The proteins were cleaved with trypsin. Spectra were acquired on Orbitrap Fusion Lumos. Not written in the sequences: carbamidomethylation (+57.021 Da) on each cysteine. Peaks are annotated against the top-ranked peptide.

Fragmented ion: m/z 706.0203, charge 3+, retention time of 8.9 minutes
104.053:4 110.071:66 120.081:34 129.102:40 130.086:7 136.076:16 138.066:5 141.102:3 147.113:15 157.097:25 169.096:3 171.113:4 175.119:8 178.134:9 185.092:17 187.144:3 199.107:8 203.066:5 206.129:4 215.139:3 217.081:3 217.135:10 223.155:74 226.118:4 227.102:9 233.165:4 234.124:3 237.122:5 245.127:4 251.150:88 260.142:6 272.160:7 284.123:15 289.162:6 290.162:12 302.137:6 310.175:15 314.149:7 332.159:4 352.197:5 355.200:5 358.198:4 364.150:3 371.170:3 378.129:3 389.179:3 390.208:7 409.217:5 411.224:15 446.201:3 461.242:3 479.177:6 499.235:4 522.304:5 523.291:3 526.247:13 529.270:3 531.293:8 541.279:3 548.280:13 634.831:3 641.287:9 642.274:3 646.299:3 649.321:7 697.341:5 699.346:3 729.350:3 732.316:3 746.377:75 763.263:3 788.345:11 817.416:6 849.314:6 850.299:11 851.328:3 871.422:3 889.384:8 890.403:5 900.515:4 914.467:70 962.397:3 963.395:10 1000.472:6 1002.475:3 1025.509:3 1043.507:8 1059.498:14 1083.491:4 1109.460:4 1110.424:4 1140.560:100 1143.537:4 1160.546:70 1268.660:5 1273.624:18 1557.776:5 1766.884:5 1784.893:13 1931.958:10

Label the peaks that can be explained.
[(175.119, "y1"), (390.208, "y4"), (461.242, "y5"), (548.280, "y6"), (649.321, "y7"), (746.377, "y8"), (817.416, "y9"), (409.217, "y9 2+"), (914.467, "y10"), (1043.507, "y11"), (1140.560, "y12"), (1268.660, "y13"), (634.831, "y13 2+"), (1557.776, "y16"), (1784.893, "y19"), (1931.958, "y20"), (185.092, "b2"), (332.159, "b3"), (389.179, "b4"), (446.201, "b5"), (245.127, "y2-NH3"), (729.350, "y8-NH3"), (1025.509, "y11-H2O"), (1766.884, "y19-H2O"), (314.149, "b3-H2O"), (371.170, "b4-H2O"), (541.279, "b6-H2O"), (699.346, "b8-H2O"), (157.097, "a2"), (272.160, "int(LGT)"), (104.053, "imm. M"), (120.081, "imm. F")]

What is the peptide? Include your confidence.
  SPFGGLGTMKPEPAPTSAGASR [99%]

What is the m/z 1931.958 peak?
Ion y20 is the peak at m/z 1931.958: the last 20 residues (FGGLGTMKPEPAPTSAGASR), charge 1+.